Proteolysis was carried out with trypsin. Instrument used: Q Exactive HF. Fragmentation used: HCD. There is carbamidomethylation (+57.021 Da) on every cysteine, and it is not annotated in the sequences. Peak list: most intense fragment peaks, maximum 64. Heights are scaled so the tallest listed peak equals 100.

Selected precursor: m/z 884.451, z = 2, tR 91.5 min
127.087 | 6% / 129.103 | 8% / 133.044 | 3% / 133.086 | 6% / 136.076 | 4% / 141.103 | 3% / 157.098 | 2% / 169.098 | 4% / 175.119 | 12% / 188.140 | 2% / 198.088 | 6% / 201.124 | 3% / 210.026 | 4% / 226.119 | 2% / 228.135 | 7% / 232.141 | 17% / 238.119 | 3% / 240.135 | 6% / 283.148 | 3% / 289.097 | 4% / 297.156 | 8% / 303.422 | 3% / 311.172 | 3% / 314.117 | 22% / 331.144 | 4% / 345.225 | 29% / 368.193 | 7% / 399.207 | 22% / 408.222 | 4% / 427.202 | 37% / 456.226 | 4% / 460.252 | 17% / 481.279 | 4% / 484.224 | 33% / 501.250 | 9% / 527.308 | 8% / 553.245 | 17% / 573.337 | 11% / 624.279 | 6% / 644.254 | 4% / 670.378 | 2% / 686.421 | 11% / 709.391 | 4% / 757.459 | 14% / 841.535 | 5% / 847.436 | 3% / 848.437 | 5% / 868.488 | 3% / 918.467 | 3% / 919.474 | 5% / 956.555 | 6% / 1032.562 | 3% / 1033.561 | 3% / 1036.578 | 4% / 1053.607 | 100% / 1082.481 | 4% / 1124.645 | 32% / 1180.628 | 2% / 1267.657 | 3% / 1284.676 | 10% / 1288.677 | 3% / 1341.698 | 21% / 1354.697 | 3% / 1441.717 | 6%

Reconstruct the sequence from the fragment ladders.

The precursor ion at m/z 884.451 carries charge 2+, so its neutral mass is 1766.887 Da.

Reading from the C-terminal end, the y series starts at water plus a proton (19.018):
y1 175.119: +156.101 = R
y2 232.141: +57.022 = G
y3 345.225: +113.084 = L/I
y4 460.252: +115.027 = D
y5 573.337: +113.085 = L/I
y6 686.421: +113.084 = L/I
y7 757.459: +71.038 = A
y9 956.555: +199.096 = perhaps A + Q (order unknown)
y10 1053.607: +97.052 = P
y11 1124.645: +71.038 = A
y12 1284.676: +160.031 = C(+57.02)
y13 1341.698: +57.022 = G
MH+ minus the last y ion: 426.20 = a stretch of undetermined residues

The b ions, taken from the N-terminus, build up from a proton (1.007):
b(n) 314.117: +313.110 = a stretch of undetermined residues
b(n) 427.202: +113.085 = L/I
b(n) 484.224: +57.022 = G
b(n) 644.254: +160.030 = C(+57.02)
b(n) 1082.481: +438.227 = a stretch of undetermined residues

So far the sequence reads <gap 313.110>LGCAP<gap 199.096>ALLDLGR, with masses in place of the unread parts. L = Leu or Ile.

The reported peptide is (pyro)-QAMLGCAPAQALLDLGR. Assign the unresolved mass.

313.110 = (pyro)-QAM (calculated 313.110)
199.096 = AQ (calculated 199.096)
Total: 1766.881 Da calculated, 1766.887 Da from the precursor.

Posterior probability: 99%
Marked peaks:
mz,ion
133.04,imm(C(cam))
141.10,int(AP-CO)
169.10,int(AP)
175.12,y1
232.14,y2
240.14,int(APA)
289.10,int(GCA)
297.16,int(PAQ)
314.12,b3
331.14,int(LGC)
345.23,y3
368.19,int(APAQ)
399.21,a4
427.20,b4
456.23,a5
460.25,y4
481.28,int(PAQAL)
484.22,b5
527.31,y10++
573.34,y5
644.25,b6
686.42,y6
757.46,y7
868.49,y8-NH3
956.56,y9
1036.58,y10-NH3
1053.61,y10
1082.48,b11
1124.65,y11
1267.66,y12-NH3
1284.68,y12
1341.70,y13